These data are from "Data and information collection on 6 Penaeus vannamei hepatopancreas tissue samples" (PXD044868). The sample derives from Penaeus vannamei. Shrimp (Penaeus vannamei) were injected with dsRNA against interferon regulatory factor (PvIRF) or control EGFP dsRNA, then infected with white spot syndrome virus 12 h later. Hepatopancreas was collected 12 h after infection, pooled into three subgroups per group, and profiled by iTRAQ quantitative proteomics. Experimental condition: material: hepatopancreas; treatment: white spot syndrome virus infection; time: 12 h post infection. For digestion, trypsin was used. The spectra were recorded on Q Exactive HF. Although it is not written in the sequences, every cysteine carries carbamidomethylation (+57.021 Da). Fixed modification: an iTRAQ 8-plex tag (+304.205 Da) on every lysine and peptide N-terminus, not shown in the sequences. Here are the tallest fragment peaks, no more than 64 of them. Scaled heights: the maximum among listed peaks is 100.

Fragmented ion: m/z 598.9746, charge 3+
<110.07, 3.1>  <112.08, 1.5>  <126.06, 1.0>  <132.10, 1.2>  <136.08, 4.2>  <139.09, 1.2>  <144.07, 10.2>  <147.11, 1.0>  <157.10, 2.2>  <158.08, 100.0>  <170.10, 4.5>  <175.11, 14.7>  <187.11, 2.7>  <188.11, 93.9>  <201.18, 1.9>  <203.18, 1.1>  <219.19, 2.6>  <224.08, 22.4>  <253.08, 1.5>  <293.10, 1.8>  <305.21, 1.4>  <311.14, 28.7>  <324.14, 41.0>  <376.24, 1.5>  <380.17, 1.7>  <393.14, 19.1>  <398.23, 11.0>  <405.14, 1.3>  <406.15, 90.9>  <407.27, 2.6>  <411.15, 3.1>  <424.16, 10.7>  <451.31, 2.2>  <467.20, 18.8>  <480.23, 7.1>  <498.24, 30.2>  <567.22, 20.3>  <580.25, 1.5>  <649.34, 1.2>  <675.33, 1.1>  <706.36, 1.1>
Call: ATGDGYLEHTLSNI 0.60 / something else 0.40
Observed mass: 1793.902 Da
What each peak is: imm(H) = 110.07; y1 = 132.10; imm(Y) = 136.08; cleaved tag = 305.21; b1 = 376.24; b4 = 649.34; b10 2+ = 675.33; b5 = 706.36